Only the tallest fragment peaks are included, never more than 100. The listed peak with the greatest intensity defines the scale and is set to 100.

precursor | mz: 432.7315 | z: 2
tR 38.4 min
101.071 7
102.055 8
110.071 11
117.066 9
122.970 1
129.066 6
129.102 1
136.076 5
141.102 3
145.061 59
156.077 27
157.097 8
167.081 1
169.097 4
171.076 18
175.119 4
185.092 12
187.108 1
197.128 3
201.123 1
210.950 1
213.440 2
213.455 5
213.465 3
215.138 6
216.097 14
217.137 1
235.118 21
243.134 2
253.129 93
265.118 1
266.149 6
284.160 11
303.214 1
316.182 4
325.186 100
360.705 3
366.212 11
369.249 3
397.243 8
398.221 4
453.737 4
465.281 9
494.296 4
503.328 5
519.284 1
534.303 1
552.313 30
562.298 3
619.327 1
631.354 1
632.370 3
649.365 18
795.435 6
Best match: SGAPSVLPH
Confidence: 99%
Lower-ranked matches: none found
Modified residues: none; Formula: C38H61N11O12; Mass error: -1.9 ppm; Cleavages seen: 7 of 8; Protein's organism: Mus musculus; Measured neutral mass: 863.448 Da; Order not shown by the fragments: S1-G2
Labelled peaks: 101.07 -> GA-CO internal, 110.07 -> imm. H, 117.07 -> a2, 129.07 -> GA internal, 141.10 -> AP-CO internal, 145.06 -> b2, 156.08 -> y1, 157.10 -> PS-CO internal, 167.08 -> PS-H2O internal, 169.10 -> AP internal, 185.09 -> PS internal, 187.11 -> SV internal, 216.10 -> b3, 235.12 -> y2-H2O, 253.13 -> y2, 266.15 -> PSV-H2O internal, 284.16 -> PSV internal, 316.18 -> y6-H2O^2+, 325.19 -> y6^2+, 360.71 -> y7^2+, 366.21 -> y3, 397.24 -> PSVL internal, 465.28 -> y4, 494.30 -> PSVLP internal, 534.30 -> y5-H2O, 552.31 -> y5, 631.35 -> y6-H2O, 649.37 -> y6

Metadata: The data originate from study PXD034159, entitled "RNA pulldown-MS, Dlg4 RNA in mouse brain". Species sampled: Mus musculus. The sample: material: brain lysate; extract: RNA pulldown eluate (biotin elution). Enzyme used for proteolysis: trypsin. These spectra were measured on Q Exactive HF.